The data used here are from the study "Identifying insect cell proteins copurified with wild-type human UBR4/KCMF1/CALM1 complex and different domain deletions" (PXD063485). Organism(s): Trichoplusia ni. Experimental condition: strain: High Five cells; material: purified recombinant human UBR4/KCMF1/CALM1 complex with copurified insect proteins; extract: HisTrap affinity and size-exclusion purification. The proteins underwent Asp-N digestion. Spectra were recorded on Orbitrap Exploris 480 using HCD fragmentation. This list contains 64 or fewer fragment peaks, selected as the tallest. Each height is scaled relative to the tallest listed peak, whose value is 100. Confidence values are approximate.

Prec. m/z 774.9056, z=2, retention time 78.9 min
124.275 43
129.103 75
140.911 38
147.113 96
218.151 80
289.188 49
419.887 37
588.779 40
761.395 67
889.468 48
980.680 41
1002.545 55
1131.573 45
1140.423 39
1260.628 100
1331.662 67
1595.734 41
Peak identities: {"b(10)": 1260.628, "y(1)": 147.113, "y(2)": 218.151, "y(1)-H2O": 129.103, "b(11)": 1331.662, "b(6)": 761.395, "b(8)": 1002.545, "y(3)": 289.188, "b(9)": 1131.573}
Best hit: SLRQFEQLEEAAK - 99%
Mods: none; Explained intensity: 66%; Backbone bonds with an ion: 6 of 12; Protein match: Kinesin-like protein KIF20B isoform X1 (LOC113499871, A0A7E5W7P1); Position in protein: 1019-1031; Termini: one end was not made by the enzyme; Residues whose order the peaks leave open: S1-E6, Q7-L8